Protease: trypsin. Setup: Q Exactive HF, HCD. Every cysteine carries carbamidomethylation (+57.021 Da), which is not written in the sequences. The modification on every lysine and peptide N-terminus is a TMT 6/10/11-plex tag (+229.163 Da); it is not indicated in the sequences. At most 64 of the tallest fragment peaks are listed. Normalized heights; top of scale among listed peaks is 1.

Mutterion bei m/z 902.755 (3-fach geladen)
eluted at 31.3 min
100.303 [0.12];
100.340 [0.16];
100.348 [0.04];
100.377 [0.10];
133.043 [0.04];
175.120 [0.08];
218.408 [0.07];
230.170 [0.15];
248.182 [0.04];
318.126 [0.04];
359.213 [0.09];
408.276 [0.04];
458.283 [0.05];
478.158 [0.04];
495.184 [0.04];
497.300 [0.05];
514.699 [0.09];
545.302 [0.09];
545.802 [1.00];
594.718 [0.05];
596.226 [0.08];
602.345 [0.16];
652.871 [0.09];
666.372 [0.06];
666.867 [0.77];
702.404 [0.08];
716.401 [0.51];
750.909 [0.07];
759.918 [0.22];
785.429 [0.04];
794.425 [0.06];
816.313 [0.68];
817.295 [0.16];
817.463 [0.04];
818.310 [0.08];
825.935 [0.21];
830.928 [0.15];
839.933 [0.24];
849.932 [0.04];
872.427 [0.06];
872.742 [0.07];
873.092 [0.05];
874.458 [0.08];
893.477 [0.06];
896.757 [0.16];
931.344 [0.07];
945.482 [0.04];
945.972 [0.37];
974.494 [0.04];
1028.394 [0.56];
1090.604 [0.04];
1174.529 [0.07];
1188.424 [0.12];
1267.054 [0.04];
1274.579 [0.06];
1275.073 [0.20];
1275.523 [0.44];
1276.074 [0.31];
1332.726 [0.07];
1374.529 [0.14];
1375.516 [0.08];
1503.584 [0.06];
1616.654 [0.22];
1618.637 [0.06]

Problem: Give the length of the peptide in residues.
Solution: Residue count: 18.

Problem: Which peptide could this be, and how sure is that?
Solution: EVKCDLEVSCPDGYTCCR
Reliability: 0.99
Next best: none

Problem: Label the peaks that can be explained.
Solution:
  133.04 imm(C(cam))
  175.12 y1
  230.17 tag ion
  318.13 y2-17
  359.21 b1
  408.28 b3^2
  458.28 b2
  478.16 y3-17
  495.18 y3
  514.70 y8^2
  545.80 b5^2
  594.72 y9^2
  596.23 y4
  602.35 b6^2
  666.87 b7^2
  716.40 b8^2
  750.91 b9-18^2
  759.92 b9^2
  816.31 y6
  830.93 b10-18^2
  839.93 b10^2
  896.76 p-18^3
  931.34 y7
  945.97 b12^2
  974.49 b13^2
  1028.39 y8
  1090.60 b5
  1174.53 y17^2
  1188.42 y9
  1332.73 b7
  1374.53 y11
  1503.58 y12
  1616.65 y13

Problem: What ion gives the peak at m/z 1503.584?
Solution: Peak at m/z 1503.584, assigned y12: the last 12 residues (EVSCPDGYTCCR), charge 1+.

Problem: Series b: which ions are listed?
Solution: b1, b2, b3, b5, b6, b7, b8, b9, b10, b12 and b13.

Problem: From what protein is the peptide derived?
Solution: Progranulin (Grn, P23785), residues 278 to 295.

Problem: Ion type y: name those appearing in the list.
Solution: y1, y3, y4, y6, y7, y8, y9, y11, y12, y13 and y17.